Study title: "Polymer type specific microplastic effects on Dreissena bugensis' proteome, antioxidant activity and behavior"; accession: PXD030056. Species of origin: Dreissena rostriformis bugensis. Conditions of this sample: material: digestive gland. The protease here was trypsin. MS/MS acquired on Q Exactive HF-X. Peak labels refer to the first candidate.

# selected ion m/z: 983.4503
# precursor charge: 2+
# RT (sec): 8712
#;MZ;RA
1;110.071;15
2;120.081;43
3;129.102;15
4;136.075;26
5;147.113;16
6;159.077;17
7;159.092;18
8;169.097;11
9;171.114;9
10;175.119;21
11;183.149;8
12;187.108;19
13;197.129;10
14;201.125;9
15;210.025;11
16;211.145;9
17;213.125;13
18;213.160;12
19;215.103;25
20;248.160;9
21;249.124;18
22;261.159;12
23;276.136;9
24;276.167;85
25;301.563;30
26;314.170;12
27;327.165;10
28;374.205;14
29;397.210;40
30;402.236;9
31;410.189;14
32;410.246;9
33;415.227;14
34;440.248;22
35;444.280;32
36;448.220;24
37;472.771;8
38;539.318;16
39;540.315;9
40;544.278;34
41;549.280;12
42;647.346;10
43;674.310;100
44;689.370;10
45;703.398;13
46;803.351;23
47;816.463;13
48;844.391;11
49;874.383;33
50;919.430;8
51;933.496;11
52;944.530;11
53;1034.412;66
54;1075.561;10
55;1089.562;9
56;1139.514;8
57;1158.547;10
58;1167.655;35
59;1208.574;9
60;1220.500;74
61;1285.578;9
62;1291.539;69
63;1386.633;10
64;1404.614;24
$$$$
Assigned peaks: 674.31 (y6), 276.17 (y2), 1220.50 (y10), 1291.54 (y11), 1034.41 (y9), 120.08 (immonium F), 397.21 (b4-H2O), 544.28 (b5-H2O), 874.38 (y8), 215.10 (b2), 1404.61 (y12), 448.22 (y4), 803.35 (y7), 175.12 (y1), 187.11 (a2), 159.09 (immonium W), 249.12 (internal TF), 261.16 (internal FL), 314.17 (b3), 201.13 (internal VT)
Best match: DVVTFLAWC[+57.0215]AEPEGDTR - very strong, 99%
Formula: C86H128N22O29S
Mass error: -4.0 ppm
Matched intensity: 57%
Backbone bonds with an ion: 12 of 16
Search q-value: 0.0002
Order taken from the database: D1-V2, T4-F5, P12-E13, G14-D15